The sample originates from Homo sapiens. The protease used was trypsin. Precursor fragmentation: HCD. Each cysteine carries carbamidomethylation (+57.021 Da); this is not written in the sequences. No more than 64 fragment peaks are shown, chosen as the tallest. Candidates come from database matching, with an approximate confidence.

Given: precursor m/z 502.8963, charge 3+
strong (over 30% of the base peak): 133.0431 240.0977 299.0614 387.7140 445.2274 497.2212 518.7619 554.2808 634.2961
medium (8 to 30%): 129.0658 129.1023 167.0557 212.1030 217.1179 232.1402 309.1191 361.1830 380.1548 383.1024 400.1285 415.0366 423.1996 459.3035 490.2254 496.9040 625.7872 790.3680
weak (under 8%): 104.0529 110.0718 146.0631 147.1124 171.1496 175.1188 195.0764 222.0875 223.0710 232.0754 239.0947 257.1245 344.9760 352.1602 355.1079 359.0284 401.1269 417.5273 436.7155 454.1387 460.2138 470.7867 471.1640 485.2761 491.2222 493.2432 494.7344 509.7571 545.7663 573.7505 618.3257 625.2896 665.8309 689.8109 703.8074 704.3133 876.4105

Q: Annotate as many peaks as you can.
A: y1+ +R at 175.1188, y2+ +G at 232.1402, y3+ +E at 361.1830, y4+ +E at 490.2254, y5+ +K at 618.3257, y6++ +R at 387.7140, y7++ +D at 445.2274, y8++ +F at 518.7619, y9++ +A at 554.2808, y10++ +C at 634.2961, y10+++ at 423.1996, b2+ +(-17.03)-QQ at 240.0977, b3+ +C at 400.1285, b4+ +A at 471.1640, b9++ at 573.7505, y7-NH3++ at 436.7155, y8-H2O++ at 509.7571, y9-NH3++ at 545.7663, y10-H2O++ at 625.2896, y10-NH3++ at 625.7872, y11-NH3++ at 689.8109, b2-H2O+ at 222.0875, b2-NH3+ at 223.0710, b3-NH3+ at 383.1024, b4-NH3+ at 454.1387, a2+ at 212.1030, parent-NH3+++ at 497.2212, internal CA at 232.0754, C(cam) immonium at 133.0431

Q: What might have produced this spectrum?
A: (-17.03)-QQCAFDRKEEGR
Probability: 99%
Also possible: none